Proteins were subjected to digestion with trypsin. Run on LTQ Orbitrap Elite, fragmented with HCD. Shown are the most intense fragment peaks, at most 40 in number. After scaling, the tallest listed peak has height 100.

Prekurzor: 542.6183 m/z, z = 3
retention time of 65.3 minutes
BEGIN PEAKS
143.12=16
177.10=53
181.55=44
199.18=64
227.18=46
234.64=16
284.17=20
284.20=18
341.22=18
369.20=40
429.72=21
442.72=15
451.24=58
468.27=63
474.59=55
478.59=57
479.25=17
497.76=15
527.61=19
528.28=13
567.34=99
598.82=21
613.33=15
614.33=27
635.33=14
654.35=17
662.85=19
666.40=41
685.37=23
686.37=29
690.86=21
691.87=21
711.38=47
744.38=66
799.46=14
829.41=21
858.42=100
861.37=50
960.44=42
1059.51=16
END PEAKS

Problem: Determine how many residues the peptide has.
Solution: 15 residues.

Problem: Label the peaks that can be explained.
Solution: 369.20 is y3 | 468.27 is y4 | 234.64 is y4^2+ | 567.34 is y5 | 284.17 is y5^2+ | 666.40 is y6 | 598.82 is y12^2+ | 662.85 is y13^2+ | 711.38 is y14^2+ | 474.59 is y14^3+ | 861.37 is b8 | 960.44 is b9 | 1059.51 is b10 | 451.24 is y4-NH3 | 654.35 is y13-NH3^2+ | 177.10 is a1

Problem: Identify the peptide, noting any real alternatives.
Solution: [Carbamidomethyl]-FPQASASDVVVVHGR 85%